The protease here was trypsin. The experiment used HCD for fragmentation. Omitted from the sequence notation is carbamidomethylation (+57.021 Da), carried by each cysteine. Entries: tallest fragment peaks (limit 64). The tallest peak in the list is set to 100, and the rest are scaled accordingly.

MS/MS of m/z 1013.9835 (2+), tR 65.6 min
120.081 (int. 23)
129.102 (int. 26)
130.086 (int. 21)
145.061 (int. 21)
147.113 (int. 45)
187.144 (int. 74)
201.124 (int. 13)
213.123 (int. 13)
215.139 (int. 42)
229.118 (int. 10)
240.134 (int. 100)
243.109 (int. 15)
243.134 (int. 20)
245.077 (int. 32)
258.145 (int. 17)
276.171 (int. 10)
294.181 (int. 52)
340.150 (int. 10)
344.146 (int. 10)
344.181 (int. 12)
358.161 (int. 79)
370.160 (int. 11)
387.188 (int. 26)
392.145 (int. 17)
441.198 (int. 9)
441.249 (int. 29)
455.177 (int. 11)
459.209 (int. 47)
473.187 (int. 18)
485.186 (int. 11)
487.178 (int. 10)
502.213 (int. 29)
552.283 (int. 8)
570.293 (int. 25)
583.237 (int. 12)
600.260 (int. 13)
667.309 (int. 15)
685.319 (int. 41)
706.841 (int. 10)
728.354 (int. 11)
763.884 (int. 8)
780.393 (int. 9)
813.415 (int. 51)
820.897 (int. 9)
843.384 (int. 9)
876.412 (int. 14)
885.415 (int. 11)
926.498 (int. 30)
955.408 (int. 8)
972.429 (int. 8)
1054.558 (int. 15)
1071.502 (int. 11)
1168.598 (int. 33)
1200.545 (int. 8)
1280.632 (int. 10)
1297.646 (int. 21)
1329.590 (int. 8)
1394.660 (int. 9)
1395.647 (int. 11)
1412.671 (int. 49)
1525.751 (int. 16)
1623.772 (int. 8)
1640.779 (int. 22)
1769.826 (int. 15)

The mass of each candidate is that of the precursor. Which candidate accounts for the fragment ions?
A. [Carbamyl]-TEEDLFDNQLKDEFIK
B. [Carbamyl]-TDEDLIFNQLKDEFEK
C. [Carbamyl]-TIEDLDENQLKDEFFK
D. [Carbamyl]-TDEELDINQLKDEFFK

Candidate C: [Carbamyl]-TIEDLDENQLKDEFFK. Count the b and y ions that match: 2 for A, 4 for B, 21 for C and 10 for D.

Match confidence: very strong
Peak annotations:
* 120.081 = imm(F)
* 129.102 = y1-H2O
* 130.086 = y1-NH3
* 145.061 = b1
* 147.113 = y1
* 201.124 = DL-CO internal
* 215.139 = IE-CO internal
* 229.118 = DL internal
* 240.134 = b2-H2O
* 243.109 = NQ internal
* 243.134 = IE internal
* 245.077 = ED internal
* 258.145 = b2
* 276.171 = y2-H2O
* 294.181 = y2
* 340.150 = IED-H2O internal
* 344.146 = DLD internal
* 358.161 = IED internal
* 387.188 = b3
* 392.145 = DEF internal
* 441.249 = y3
* 473.187 = EDLD internal
* 487.178 = DENQ internal
* 502.213 = b4
* 552.283 = y4-H2O
* 570.293 = y4
* 667.309 = y5-H2O
* 685.319 = y5
* 706.841 = y11++
* 813.415 = y6
* 820.897 = y13++
* 876.412 = y14-H2O++
* 885.415 = y14++
* 926.498 = y7
* 955.408 = b8-H2O
* 1054.558 = y8
* 1168.598 = y9
* 1297.646 = y10
* 1394.660 = y11-H2O
* 1395.647 = y11-NH3
* 1412.671 = y11
* 1525.751 = y12
* 1640.779 = y13
* 1769.826 = y14